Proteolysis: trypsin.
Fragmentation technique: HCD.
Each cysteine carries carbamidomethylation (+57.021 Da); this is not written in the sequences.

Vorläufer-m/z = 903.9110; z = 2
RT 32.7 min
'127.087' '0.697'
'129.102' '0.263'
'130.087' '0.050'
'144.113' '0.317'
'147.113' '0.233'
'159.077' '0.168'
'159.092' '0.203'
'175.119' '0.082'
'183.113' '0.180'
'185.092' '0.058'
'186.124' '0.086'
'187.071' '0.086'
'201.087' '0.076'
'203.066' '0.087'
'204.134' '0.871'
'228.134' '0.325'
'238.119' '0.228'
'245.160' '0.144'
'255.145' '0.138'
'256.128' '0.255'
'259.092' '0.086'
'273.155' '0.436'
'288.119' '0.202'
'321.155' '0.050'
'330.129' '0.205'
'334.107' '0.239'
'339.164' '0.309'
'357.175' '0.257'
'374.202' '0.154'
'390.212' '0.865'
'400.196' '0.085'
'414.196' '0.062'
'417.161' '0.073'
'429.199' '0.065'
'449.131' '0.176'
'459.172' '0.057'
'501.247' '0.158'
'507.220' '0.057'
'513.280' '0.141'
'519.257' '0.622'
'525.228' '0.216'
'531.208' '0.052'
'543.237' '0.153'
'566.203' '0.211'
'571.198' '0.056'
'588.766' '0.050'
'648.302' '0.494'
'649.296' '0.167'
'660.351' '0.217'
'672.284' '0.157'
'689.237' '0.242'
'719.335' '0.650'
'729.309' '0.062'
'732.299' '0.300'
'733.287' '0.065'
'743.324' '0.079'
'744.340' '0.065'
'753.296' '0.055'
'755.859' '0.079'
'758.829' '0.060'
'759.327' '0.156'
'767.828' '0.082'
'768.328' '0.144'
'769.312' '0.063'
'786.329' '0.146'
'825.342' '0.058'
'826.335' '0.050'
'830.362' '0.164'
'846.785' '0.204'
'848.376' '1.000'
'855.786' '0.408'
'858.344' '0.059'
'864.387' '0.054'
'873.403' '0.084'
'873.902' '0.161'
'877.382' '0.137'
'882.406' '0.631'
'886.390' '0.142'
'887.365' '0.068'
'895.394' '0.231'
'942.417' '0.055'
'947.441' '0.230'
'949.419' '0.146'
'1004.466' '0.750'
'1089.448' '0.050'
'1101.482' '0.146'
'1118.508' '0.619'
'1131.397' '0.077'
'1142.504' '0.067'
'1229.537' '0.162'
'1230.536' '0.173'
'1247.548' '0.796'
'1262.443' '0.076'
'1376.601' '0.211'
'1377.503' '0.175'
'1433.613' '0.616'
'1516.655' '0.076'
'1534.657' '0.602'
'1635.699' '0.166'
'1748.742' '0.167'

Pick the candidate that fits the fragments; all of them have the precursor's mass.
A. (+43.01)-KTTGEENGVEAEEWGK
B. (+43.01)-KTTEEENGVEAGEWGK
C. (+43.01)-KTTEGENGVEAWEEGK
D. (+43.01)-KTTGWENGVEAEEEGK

Answer: A
Matching b and y ions: 18 for A, 10 for B, 15 for C and 10 for D.

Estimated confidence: high, 99%
Fragment annotation: 129.102 is y_1-H2O, 130.087 is y_1-NH3, 144.113 is a_1, 147.113 is y_1, 159.077 is internal TG, 159.092 is W immonium, 186.124 is y_2-H2O, 187.071 is internal GE, 201.087 is internal EA, 204.134 is y_2, 245.160 is a_2, 255.145 is b_2-H2O, 256.128 is b_2-NH3, 259.092 is internal EE, 273.155 is b_2, 288.119 is internal TGE, 330.129 is internal EAE, 357.175 is b_3-NH3, 374.202 is b_3, 390.212 is y_3, 414.196 is b_4-NH3, 417.161 is internal TGEE, 429.199 is internal VEAE, 459.172 is internal EAEE, 501.247 is y_4-H2O, 519.257 is y_4, 543.237 is b_5-NH3, 648.302 is y_5, 672.284 is b_6-NH3, 719.335 is y_6, 758.829 is y_14-H2O++, 759.327 is y_14-NH3++, 767.828 is y_14++, 768.328 is y_14++ M+1, 786.329 is b_7-NH3, 830.362 is y_7-H2O, 848.376 is y_7, 895.394 is precursor-NH3++, 942.417 is b_9-NH3, 947.441 is y_8, 1004.466 is y_9, 1101.482 is y_10-NH3, 1118.508 is y_10, 1142.504 is b_11-NH3, 1229.537 is y_11-H2O, 1230.536 is y_11-NH3, 1247.548 is y_11, 1376.601 is y_12, 1433.613 is y_13, 1516.655 is y_14-H2O, 1534.657 is y_14, 1635.699 is y_15